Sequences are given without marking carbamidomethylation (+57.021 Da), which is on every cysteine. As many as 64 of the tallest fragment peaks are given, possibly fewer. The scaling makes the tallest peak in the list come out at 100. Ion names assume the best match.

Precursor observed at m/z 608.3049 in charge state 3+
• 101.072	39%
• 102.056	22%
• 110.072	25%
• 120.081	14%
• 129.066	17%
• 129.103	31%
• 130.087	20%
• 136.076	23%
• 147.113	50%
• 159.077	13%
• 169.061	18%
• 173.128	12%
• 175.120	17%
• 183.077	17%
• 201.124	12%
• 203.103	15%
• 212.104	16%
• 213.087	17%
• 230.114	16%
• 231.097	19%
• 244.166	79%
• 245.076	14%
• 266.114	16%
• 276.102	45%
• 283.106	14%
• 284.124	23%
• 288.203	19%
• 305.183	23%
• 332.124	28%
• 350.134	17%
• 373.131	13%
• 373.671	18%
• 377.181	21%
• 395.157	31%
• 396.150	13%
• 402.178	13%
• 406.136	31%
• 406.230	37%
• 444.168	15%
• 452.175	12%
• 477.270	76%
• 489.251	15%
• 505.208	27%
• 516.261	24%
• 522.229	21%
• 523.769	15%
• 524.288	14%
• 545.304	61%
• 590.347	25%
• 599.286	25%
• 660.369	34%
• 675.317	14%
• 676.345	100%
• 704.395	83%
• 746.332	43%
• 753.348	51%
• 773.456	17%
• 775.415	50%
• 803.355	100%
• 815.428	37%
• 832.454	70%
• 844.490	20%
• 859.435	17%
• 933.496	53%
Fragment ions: 147.113 (y1 +K); 305.183 (y3 +GT); 406.230 (y4 +T); 477.270 (y5 +A); 590.347 (y6 +I); 704.395 (y7 +N); 832.454 (y8 +Q); 933.496 (y9 +T); 129.066 (b2 +GA); 276.102 (b3 +M(ox)); 505.208 (b5 +QT); 675.317 (b7 +GL); 129.103 (y1-H2O); 130.087 (y1-NH3); 815.428 (y8-NH3); 212.104 (b3-CH4SO); 101.072 (a2); 230.114 (internal ATG)
Putative peptide: GAM(ox)QTGLNTTQNIATGTK
Match confidence: 0.99
Chemical formula: C73H127N23O29S | Precursor error: +2.1 ppm | Share of listed intensity explained: 36% | Bonds covered: 12 of 17 | From protein: Perilipin-4 (PLIN4, Q96Q06) | Position in protein: 416-433 | Species: Homo sapiens

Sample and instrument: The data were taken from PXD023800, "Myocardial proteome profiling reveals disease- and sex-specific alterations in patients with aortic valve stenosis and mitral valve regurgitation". Taxon: Homo sapiens. SDS lysis, bead homogenisation, SP3 clean-up, trypsin/LysC digestion, StageTips; pooled peptide reference; nanoLC C18 200-min gradient; Q Exactive HF-X Top20 DDA (reference) or Orbitrap Fusion (individual samples); label-free. Sample conditions: run type: pooled QC; method: Q Exactive HF-X, label-free data-dependent acquisition, unfractionated. The protease here was trypsin. Frag. method: HCD.